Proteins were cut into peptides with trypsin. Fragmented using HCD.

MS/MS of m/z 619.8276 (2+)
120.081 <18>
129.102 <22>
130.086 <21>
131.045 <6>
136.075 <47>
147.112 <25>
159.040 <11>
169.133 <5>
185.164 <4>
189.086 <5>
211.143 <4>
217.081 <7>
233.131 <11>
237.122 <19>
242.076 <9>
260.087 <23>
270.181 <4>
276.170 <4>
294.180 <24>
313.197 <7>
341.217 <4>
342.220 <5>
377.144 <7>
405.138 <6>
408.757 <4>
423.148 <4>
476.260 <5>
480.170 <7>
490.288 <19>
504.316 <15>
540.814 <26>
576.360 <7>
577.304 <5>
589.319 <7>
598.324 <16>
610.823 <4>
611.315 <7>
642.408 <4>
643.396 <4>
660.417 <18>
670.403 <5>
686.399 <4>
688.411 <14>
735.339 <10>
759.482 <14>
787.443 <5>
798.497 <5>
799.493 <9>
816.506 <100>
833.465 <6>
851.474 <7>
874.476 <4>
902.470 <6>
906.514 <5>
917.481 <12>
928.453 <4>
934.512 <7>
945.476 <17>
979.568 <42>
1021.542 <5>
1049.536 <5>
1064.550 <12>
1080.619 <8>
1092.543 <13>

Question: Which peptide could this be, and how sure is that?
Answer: (carb)-DTYGVRPLFK 0.99

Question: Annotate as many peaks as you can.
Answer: y1 147.112 | y2 294.180 | y4 504.316 | y5 660.417 | y6 759.482 | y7 816.506 | y7++ 408.757 | y8 979.568 | y8++ 490.288 | y9 1080.619 | y9++ 540.814 | b1 159.040 | b2 260.087 | b3 423.148 | b4 480.170 | b6 735.339 | b8 945.476 | b9 1092.543 | y1-H2O 129.102 | y1-NH3 130.086 | y2-H2O 276.170 | y5-NH3 643.396 | b2-H2O 242.076 | b3-H2O 405.138 | b8-NH3 928.453 | a1 131.045 | a8 917.481 | a9 1064.550 | p-H2O++ 610.823 | p-NH3++ 611.315 | internal PL 211.143 | internal GVR 313.197 | internal YGVR 476.260 | Imm-F 120.081 | Imm-Y 136.075